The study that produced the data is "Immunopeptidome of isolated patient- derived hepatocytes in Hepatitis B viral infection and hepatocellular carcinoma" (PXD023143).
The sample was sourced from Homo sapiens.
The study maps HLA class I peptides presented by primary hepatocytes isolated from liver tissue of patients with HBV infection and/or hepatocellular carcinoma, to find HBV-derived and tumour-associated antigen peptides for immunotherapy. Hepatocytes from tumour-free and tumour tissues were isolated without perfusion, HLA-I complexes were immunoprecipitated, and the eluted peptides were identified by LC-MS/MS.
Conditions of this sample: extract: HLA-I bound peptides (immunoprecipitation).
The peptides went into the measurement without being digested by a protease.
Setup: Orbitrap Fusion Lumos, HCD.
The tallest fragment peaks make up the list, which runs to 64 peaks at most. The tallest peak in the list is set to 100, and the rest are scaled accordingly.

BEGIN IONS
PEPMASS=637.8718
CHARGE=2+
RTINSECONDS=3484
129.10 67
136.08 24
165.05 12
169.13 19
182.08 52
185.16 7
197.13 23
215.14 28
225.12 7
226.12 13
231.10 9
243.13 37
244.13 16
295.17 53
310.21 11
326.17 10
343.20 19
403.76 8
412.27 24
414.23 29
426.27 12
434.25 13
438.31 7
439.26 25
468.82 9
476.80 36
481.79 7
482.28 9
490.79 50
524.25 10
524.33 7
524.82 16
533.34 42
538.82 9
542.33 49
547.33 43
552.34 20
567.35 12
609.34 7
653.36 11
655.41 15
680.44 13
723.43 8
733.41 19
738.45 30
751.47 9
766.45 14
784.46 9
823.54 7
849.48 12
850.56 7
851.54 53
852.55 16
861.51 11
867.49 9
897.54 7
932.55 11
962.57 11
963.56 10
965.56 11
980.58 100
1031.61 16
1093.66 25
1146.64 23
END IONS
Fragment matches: 182.08: y1 +Y, 295.17: y2 +L, 733.41: y6, 861.51: y7 +K, 932.55: y8 +A, 1031.61: y9 +V, 1146.64: y10 +D, 244.13: b2 +KD, 343.20: b3 +V, 414.23: b4 +A, 542.33: b5 +K, 738.45: b7 +PV, 851.54: b8 +I, 426.27: b8++, 980.58: b9 +E, 490.79: b9++, 1093.66: b10 +L, 547.33: b10++, 226.12: b2-H2O, 326.17: b3-NH3, 962.57: b9-H2O, 963.56: b9-NH3, 481.79: b9-H2O++, 482.28: b9-NH3++, 538.82: b10-NH3++, 823.54: a8, 169.13: internal PV-CO, 197.13: internal PV, 215.14: internal IE-CO, 225.12: internal IE-H2O, 243.13: internal IE, 310.21: internal PVI, 438.31: internal KPVI, 439.26: internal PVIE, 552.34: internal PVIEL, 136.08: imm Y
Assignment: KDVAKPVIELY
Est. probability: 99%
Formula: C60H99N13O17 | Monoisotopic mass: 1273.7282 Da | Intensity explained: 68% | Backbone bonds with an ion: 9 of 10 | Protein: Adenylate kinase 4, mitochondrial (AK4, P27144) | Protein positions: 175-185 | Observed mass: 1273.729 Da | Order not shown by the fragments: P6-V7